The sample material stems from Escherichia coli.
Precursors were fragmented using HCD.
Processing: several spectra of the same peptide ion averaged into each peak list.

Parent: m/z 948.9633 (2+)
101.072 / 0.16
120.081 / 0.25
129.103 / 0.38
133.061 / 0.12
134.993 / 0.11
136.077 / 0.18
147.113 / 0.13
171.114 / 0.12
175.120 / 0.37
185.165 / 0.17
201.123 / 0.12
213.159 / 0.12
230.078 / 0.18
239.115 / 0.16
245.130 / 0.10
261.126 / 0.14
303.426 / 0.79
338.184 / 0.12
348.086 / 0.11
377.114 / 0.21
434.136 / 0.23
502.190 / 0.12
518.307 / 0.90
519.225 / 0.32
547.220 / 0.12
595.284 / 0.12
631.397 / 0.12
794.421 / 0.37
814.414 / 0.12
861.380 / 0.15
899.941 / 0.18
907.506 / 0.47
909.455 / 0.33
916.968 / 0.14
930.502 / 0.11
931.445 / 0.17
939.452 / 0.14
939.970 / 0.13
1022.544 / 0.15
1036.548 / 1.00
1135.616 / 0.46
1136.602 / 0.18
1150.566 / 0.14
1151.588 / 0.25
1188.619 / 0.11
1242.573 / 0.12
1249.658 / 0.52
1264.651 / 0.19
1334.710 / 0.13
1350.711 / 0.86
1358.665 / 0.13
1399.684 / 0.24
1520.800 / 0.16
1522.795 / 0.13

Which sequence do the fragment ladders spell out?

The precursor m/z of 948.9633 at charge 2+ translates to a neutral mass of 1895.912 Da.

y ladder from the C-terminus, baseline water + proton = 19.018:
y1 175.120: +156.102 = R
y 518.307: +343.187 = an open gap
y 631.397: +113.090 = L/I
y 794.421: +163.024 = M(+31.99)
y 907.506: +113.085 = L/I
y 1036.548: +129.042 = E
y 1135.616: +99.068 = V
y 1249.658: +114.042 = N
y 1350.711: +101.053 = T
y 1520.800: +170.089 = maybe A + V, or G + L/I; order not shown
The gap from the last y ion to the whole peptide (MH+) is 376.12, which corresponds to an open gap

b series, reading in from the N-terminus, initial value a proton (1.007):
b2 230.078: +229.071 = maybe D + N; order not shown
b3 377.114: +147.036 = M(+15.99)
b4 434.136: +57.022 = G
b5 547.220: +113.084 = L/I
b 861.380: +314.160 = maybe K + W; order not shown

Putting the steps together: [229.071 Da]M(+15.99)GLTNVELM(+31.99)L[343.187 Da]R. This is not a full sequence. Each L may be isoleucine.

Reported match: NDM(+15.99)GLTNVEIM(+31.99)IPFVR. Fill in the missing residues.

The gap of 229.071 is ND, calculated 229.070.
The gap of 343.187 is PFV, calculated 343.190.
Calculated mass 1895.912 Da; observed 1895.912 Da.

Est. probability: 99%
Peak assignments: y8 1036.548 | y4 518.307 | y11 1350.711 | y10 1249.658 | y7 907.506 | y9 1135.616 | y1 175.120 | y6 794.421 | a5 519.225 | imm(F) 120.081 | b4 434.136 | b3 377.114 | b2 230.078 | y9+i 1136.602 | y13 1520.800 | b8 861.380 | parent-CH4SO²⁺ 916.968 | parent-H2O²⁺ 939.970 | int GL 171.114 | b5 547.220 | y5 631.397 | int PF 245.130